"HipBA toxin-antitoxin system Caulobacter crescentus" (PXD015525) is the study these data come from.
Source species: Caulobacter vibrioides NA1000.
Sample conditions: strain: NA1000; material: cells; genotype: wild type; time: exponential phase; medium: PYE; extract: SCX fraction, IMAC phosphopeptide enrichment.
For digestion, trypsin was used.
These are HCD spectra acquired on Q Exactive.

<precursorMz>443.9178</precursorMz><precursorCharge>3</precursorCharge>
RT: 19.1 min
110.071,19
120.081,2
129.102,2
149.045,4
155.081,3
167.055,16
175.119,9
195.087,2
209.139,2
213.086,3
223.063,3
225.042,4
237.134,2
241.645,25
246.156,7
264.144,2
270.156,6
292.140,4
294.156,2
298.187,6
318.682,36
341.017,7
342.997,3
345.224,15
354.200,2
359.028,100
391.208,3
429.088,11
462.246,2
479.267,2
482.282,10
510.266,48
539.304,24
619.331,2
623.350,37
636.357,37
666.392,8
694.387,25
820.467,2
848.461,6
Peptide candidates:
  (+27.99)-LRPDLAPGHVAR: fairly high, 85%
Modified residues: formylation on the N-terminus; Chemical formula: C58H96N20O16; Monoisotopic mass: 1328.7313 Da; Error: +0.2 ppm; Share of listed intensity explained: 69%; Bond coverage: 9 of 11
Ion assignments:
imm. H 110.071
PG internal 155.081
y1 175.119
GH internal 195.087
HV-CO internal 209.139
PD internal 213.086
HV internal 237.134
y4 2+ 241.645
y2 246.156
y5 2+ 270.156
PGH internal 292.140
GHV internal 294.156
b2 298.187
y6 2+ 318.682
y3 345.224
y7 2+ 354.200
PGHV internal 391.208
PGHVA internal 462.246
y4 482.282
b4 510.266
y5 539.304
y6-NH3 619.331
b5 623.350
y6 636.357
a6 666.392
b6 694.387
a8 820.467
b8 848.461